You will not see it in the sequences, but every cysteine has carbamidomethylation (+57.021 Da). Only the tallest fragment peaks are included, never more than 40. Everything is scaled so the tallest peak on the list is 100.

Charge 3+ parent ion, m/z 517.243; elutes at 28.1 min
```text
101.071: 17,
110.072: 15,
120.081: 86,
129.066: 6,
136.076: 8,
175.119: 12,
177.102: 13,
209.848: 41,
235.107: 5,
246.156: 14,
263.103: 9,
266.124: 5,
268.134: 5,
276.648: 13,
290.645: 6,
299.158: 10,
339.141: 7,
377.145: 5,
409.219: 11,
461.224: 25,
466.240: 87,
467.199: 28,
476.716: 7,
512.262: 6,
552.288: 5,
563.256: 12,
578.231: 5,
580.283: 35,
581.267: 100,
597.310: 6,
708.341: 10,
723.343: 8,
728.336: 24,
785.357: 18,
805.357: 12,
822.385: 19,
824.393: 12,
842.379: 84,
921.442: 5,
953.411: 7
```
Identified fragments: 101.07 = imm(Q), 110.07 = imm(H), 120.08 = imm(F), 136.08 = imm(Y), 175.12 = y1, 235.11 = internal YA, 246.16 = y2, 263.10 = internal FD, 266.12 = internal HQ, 290.65 = b5 2+, 339.14 = b3, 377.15 = internal GGFD, 409.22 = y3, 466.24 = y4, 467.20 = b4, 476.72 = b9-NH3 2+, 552.29 = a5, 563.26 = b5-NH3, 580.28 = b5, 581.27 = y5, 708.34 = b6, 728.34 = y6, 785.36 = y7, 805.36 = b8-NH3, 822.39 = b8, 842.38 = y8, 953.41 = y9-NH3
Peptide: NSHQLQGGFDGYAR
Reliability: 99%
Modified residues: none
Intensity explained: 80%
Bond coverage: 11 of 13
Order not fixed by the main ion series: N1-H3

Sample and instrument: The sample was sourced from Homo sapiens. Recorded for this sample: strain: U2OS; material: cells; extract: SUMO-modified peptides enriched; method: Q Exactive HF, fractionated; fraction: fraction 3. Fragmentation | HCD.